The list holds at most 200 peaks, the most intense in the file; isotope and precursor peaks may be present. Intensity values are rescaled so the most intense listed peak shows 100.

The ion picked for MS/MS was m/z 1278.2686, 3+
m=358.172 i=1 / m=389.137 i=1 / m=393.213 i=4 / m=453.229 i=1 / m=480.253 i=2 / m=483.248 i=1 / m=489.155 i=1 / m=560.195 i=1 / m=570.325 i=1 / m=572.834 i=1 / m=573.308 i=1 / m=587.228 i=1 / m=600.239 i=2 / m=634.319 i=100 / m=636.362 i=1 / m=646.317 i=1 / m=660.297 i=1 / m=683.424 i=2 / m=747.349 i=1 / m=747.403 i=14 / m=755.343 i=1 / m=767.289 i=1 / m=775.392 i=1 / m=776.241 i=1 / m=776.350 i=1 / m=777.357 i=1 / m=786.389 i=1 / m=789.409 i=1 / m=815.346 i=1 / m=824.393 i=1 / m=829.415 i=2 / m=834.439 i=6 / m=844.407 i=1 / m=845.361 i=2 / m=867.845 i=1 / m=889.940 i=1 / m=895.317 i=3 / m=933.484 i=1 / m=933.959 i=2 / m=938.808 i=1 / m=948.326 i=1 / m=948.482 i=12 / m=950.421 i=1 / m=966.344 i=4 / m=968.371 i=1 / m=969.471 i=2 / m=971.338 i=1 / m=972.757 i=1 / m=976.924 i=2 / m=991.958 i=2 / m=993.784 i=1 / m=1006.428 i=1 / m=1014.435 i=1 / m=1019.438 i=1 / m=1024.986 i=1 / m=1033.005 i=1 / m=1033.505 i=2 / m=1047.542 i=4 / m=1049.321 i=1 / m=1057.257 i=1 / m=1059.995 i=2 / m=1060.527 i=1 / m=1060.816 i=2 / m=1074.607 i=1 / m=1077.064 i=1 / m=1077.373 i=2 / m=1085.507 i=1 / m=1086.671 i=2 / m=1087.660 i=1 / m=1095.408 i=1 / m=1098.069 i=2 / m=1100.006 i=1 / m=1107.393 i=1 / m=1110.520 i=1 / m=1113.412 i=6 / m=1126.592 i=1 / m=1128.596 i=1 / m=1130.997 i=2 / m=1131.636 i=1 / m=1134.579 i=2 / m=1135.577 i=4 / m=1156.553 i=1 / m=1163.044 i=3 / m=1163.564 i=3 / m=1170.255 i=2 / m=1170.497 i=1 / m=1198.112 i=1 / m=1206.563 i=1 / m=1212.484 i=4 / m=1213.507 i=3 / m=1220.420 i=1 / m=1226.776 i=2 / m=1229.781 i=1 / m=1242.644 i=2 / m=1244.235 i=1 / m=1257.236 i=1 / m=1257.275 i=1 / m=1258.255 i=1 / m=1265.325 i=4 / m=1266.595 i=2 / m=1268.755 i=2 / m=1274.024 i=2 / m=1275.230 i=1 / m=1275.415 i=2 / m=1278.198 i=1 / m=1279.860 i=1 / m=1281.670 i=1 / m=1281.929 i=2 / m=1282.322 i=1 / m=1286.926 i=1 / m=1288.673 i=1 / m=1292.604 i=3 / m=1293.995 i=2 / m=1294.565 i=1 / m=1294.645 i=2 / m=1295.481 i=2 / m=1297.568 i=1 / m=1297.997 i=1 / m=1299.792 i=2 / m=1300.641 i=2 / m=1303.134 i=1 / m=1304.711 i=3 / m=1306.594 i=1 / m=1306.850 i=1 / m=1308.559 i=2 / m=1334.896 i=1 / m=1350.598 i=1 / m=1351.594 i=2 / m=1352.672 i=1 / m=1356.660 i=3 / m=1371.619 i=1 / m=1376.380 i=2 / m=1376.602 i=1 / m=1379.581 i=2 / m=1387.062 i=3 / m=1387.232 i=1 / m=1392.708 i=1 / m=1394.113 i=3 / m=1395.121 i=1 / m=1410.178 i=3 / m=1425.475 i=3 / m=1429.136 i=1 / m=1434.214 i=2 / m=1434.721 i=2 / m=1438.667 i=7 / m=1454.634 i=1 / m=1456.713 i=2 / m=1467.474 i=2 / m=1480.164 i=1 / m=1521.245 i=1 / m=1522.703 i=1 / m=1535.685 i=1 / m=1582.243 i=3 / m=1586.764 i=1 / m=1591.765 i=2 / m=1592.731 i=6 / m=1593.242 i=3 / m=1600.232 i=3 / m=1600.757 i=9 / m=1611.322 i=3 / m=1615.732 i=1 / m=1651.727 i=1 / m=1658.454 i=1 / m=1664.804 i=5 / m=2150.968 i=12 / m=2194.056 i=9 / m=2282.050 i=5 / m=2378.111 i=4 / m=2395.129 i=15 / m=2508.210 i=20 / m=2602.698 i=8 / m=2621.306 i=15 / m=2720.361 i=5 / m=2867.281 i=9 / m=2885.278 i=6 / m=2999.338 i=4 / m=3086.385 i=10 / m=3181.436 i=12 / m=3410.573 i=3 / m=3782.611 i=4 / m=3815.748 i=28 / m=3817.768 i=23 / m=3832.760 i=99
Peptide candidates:
#1 GSDNDASM[+15.9949]TAFVLIAMQEASLLC[+57.0215]EQSVNSLPGSM[+15.9949]VK (0.90)
Mods: oxidation on M8, carbamidomethylation on C23 and oxidation on M34 | Formula: C159H262N42O59S4 | Calculated monoisotopic mass: 3831.7675 Da | Matched intensity: 58% | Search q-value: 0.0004
Fragment ions: 393.213 = y3+; 480.253 = y4+; 634.319 = y6+; 747.403 = y7+; 834.439 = y8+; 948.482 = y9+; 1047.542 = y10+; 1134.579 = y11+; 776.350 = y14++; 1664.804 = y15+; 1033.005 = y19++; 2395.129 = y22+; 2508.210 = y23+; 2621.306 = y24+; 2720.361 = y25+; 1434.214 = y26++; 489.155 = b5+; 560.195 = b6+; 895.317 = b9+; 966.344 = b10+; 1113.412 = b11+; 1212.484 = b12+; 1438.667 = b14+; 2282.050 = b22+; 2885.278 = b27+; 2999.338 = b28+; 3086.385 = b29+; 570.325 = y6-CH4SO+; 824.393 = y15-NH3++; 2378.111 = y22-NH3+; 776.241 = b8-H2O+; 948.326 = b10-H2O+; 1095.408 = b11-H2O+; 1308.559 = b13-NH3+; 2150.968 = b21-H2O+; 2867.281 = b27-H2O+; 3181.436 = b30-H2O+; 3832.760 = prec+; 1033.505 = y19++ isotope; 1434.721 = y26++ isotope

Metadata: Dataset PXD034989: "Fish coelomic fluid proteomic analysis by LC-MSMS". Protease for the digest: trypsin. The data come from timsTOF Pro.